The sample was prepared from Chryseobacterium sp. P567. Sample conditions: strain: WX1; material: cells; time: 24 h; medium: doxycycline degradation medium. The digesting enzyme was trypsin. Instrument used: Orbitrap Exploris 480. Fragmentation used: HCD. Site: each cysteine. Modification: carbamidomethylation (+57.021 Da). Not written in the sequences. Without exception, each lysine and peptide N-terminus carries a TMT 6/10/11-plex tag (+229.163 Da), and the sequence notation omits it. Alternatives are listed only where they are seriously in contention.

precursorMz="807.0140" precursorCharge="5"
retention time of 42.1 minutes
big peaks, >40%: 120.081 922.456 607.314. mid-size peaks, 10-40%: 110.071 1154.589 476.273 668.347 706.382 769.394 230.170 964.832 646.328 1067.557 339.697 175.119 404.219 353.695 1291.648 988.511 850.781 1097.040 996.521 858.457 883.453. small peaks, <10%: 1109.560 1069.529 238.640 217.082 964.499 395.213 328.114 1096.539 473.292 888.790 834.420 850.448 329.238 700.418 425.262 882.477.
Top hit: VM[Oxidation]MVTDFANLDKPDDVVDLFHSANLTGGELHR
Confidence: 98%
Alternative assignments: n/a
Molecular formula: C171[13C]8H282N44[15N]2O55S2
Calculated monoisotopic mass: 4030.0334 Da
Cleavages seen: 20 of 31
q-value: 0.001
Neutral mass: 4030.034 Da
Assigned peaks: [(120.081, "imm. F"), (922.456, "b6"), (607.314, "b3"), (110.071, "imm. H"), (1154.589, "y11"), (476.273, "b2"), (668.347, "y6"), (706.382, "b4"), (769.394, "y7"), (230.170, "cleaved tag"), (964.832, "y24(3+) M+1"), (646.328, "y12(2+)"), (1067.557, "y10"), (175.119, "y1"), (1291.648, "y12"), (850.781, "y21(3+) M+1"), (1097.040, "y20(2+) M+1"), (996.521, "y9"), (858.457, "b6-64"), (883.453, "y16(2+)"), (1069.529, "b7"), (217.082, "TD internal"), (964.499, "y24(3+)"), (328.114, "PDD internal"), (1096.539, "y20(2+)"), (473.292, "DK internal"), (888.790, "y22(3+)"), (850.448, "y21(3+)"), (329.238, "b1"), (700.418, "NLDK internal"), (425.262, "y3"), (882.477, "y8")]